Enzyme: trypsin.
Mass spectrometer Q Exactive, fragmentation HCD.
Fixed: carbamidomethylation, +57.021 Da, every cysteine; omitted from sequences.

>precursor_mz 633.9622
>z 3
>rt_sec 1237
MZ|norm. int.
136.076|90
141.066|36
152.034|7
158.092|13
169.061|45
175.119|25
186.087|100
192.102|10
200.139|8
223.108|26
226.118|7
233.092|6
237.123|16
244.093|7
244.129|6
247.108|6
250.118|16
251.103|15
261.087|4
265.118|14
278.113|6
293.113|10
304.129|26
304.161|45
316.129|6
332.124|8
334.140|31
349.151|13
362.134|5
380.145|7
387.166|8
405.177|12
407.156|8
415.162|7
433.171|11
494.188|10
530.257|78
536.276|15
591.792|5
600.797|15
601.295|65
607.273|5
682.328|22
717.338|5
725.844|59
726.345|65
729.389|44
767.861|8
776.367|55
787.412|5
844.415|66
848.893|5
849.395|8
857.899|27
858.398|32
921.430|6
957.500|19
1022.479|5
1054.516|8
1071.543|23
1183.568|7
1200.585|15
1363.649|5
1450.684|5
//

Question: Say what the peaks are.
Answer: 136.076 immonium Y | 158.092 a2 | 169.061 b2-NH3 | 175.119 y1 | 186.087 b2 | 200.139 internal KA | 223.108 internal SY-CO | 233.092 internal SY-H2O | 237.123 internal YT-CO | 244.093 internal EN | 244.129 internal DK | 247.108 internal YT-H2O | 250.118 internal NY-CO | 251.103 internal SY | 265.118 internal YT | 278.113 internal NY | 293.113 internal YE | 304.161 y2 | 332.124 b3-NH3 | 349.151 b3 | 362.134 internal SYE-H2O | 380.145 internal SYE | 407.156 internal YEN | 433.171 b4-NH3 | 494.188 internal SYEN | 530.257 y4 | 536.276 y9(2+) | 591.792 y10-H2O(2+) | 600.797 y10(2+) | 601.295 y5 | 682.328 y11(2+) | 725.844 y12(2+) | 726.345 y12(2+) isotope | 729.389 y6 | 767.861 y13-NH3(2+) | 776.367 y13(2+) | 844.415 y7 | 848.893 y14-H2O(2+) | 849.395 y14-H2O(2+) isotope | 857.899 y14(2+) | 858.398 y14(2+) isotope | 957.500 y8 | 1054.516 y9-NH3 | 1071.543 y9 | 1183.568 y10-NH3 | 1200.585 y10 | 1363.649 y11 | 1450.684 y12

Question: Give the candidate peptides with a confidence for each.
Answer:
1. ANYTSYENIDKAPEER [0.99]